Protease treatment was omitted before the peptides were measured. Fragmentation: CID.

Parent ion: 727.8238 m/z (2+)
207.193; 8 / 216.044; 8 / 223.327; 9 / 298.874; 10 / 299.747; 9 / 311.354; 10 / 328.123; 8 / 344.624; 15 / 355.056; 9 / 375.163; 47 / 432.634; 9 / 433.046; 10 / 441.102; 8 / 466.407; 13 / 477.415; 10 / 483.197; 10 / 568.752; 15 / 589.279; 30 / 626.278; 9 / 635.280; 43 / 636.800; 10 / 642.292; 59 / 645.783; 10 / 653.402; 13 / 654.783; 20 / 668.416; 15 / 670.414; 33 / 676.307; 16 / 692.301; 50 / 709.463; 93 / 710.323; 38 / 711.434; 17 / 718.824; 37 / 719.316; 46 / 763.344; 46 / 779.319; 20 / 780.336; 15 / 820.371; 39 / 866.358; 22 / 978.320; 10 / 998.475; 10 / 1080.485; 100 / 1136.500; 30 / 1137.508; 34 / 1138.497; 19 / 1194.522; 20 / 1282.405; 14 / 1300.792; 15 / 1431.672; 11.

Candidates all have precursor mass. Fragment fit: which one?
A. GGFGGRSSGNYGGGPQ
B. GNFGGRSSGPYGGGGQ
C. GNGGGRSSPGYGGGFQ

GNFGGRSSGPYGGGGQ, candidate B.

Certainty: very high, 99%
Ion assignments:
y5: 375.163
y7 +PY: 635.280
y8 +G: 692.301
y9 +S: 779.319
y10 +S: 866.358
y13 +GGR: 1136.500
y13++: 568.752
y14++ +F: 642.292
b6: 589.279
b7 +S: 676.307
b8 +S: 763.344
b9 +G: 820.371
b11 +PY: 1080.485
b12 +G: 1137.508
b13 +G: 1194.522
b14++ +G: 626.278
b15++ +G: 654.783
b15-H2O++: 645.783
prec-H2O++: 718.824
prec-NH3++: 719.316